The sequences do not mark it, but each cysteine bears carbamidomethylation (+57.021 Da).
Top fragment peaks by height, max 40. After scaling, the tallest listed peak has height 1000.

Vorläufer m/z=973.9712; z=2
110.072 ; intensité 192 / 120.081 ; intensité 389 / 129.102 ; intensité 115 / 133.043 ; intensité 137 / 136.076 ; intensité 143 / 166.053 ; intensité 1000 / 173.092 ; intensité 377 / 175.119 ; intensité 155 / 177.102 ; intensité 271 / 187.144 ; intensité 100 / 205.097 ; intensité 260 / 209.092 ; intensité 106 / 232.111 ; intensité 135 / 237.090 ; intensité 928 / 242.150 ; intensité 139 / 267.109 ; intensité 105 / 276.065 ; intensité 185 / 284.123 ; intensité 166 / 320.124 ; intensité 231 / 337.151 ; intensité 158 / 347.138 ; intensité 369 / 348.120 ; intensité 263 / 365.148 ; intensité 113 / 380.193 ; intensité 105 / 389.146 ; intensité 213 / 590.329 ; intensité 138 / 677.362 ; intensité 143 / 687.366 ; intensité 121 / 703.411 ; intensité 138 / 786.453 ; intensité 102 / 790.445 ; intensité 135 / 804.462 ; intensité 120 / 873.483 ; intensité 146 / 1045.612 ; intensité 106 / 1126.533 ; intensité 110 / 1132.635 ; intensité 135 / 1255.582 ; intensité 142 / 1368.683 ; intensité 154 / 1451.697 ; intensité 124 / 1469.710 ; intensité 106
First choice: GFDCVSPLLHELTLQAM[Oxidation]
ID confidence: 99%
Modifications: oxidation on M17; Elemental formula: C85H135N21O27S2; Calculated mass: 1945.9278 Da; Precursor mass error: +0.0 ppm; Backbone bonds with an ion: 8 of 16; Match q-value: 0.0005; Order not shown by the fragments: G1-F2, C4-H10, L12-T13
Fragment ions:
m/z 110.072: H immonium
m/z 120.081: F immonium
m/z 133.043: C(cam) immonium
m/z 166.053: y1
m/z 173.092: y2-CH4SO
m/z 177.102: a2
m/z 205.097: b2
m/z 237.090: y2
m/z 242.150: int LQ
m/z 267.109: int HE
m/z 276.065: int DC
m/z 320.124: b3
m/z 347.138: y3-H2O
m/z 348.120: y3-NH3
m/z 365.148: y3
m/z 380.193: int LHE
m/z 590.329: int PLLHE
m/z 703.411: int PLLHEL
m/z 1126.533: b10
m/z 1255.582: b11
m/z 1451.697: b13-H2O
m/z 1469.710: b13

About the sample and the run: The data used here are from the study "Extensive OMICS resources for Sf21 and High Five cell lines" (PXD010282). Species in the dataset: Spodoptera frugiperda and Trichoplusia ni. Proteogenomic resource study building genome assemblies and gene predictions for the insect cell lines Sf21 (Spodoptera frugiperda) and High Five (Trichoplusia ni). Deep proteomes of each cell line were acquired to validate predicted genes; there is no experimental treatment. Experimental condition: strain: Sf21; material: cells; extract: tryptic peptides, high pH reversed-phase prefractionated; method: MaxQuant Andromeda peak list, HCD FTMS. Proteins were proteolysed with trypsin. Processing: isotope clusters collapsed and converted to charge 1; other peaks left as measured.